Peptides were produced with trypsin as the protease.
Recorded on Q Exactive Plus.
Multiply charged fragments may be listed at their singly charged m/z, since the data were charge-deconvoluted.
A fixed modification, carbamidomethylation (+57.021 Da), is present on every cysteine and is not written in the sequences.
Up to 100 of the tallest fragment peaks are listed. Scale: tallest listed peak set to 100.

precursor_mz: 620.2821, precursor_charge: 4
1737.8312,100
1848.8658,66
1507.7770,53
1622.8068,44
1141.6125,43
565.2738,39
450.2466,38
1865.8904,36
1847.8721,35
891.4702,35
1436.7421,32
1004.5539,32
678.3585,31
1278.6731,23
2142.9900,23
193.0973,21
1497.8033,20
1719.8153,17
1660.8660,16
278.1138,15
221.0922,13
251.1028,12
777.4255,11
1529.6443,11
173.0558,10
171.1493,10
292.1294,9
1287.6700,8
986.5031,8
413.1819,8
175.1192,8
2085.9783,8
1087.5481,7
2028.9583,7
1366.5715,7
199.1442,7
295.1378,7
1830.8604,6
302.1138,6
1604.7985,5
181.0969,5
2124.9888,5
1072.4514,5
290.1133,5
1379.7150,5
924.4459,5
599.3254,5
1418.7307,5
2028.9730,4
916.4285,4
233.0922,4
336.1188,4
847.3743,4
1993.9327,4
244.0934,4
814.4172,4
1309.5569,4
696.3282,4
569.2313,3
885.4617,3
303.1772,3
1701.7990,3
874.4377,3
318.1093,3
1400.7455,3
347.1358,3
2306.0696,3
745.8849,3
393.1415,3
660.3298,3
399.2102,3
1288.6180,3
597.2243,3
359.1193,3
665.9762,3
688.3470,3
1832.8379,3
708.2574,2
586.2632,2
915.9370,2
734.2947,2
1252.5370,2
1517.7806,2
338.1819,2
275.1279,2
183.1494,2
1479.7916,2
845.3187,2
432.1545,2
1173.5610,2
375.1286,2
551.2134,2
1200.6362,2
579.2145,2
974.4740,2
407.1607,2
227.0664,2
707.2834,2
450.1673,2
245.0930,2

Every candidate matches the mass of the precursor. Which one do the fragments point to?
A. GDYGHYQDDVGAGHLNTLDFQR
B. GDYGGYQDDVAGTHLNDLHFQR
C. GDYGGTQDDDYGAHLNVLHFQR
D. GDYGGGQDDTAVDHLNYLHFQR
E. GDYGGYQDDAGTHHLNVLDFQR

GDYGGYQDDAGTHHLNVLDFQR (E). Matches among the b and y ions: 12 for A, 15 for B, 12 for C, 11 for D and 24 for E.

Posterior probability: 99%
Fragment assignments:
173.06  b2
175.12  y1
193.10  int. YG-CO
221.09  int. YG
244.09  int. QD
275.13  int. HH
278.11  int. YGG
292.13  int. YQ
303.18  y2
318.11  b3-H2O
336.12  b3
359.12  int. QDD
375.13  b4-H2O
393.14  b4
432.15  b5-H2O
450.17  b5
450.25  y3
565.27  y4
678.36  y5
745.88  y13-NH3++
777.43  y6
874.44  y7-NH3
891.47  y7
924.45  y16-H2O++
1004.55  y8
1141.61  y9
1278.67  y10
1379.72  y11
1418.73  y12-H2O
1436.74  y12
1507.78  y13
1604.80  y14-H2O
1622.81  y14
1719.82  y15-H2O
1737.83  y15
1847.87  y16-H2O
1848.87  y16-NH3
1865.89  y16
2028.96  y17
2085.98  y18
2124.99  y19-H2O
2142.99  y19
2306.07  y20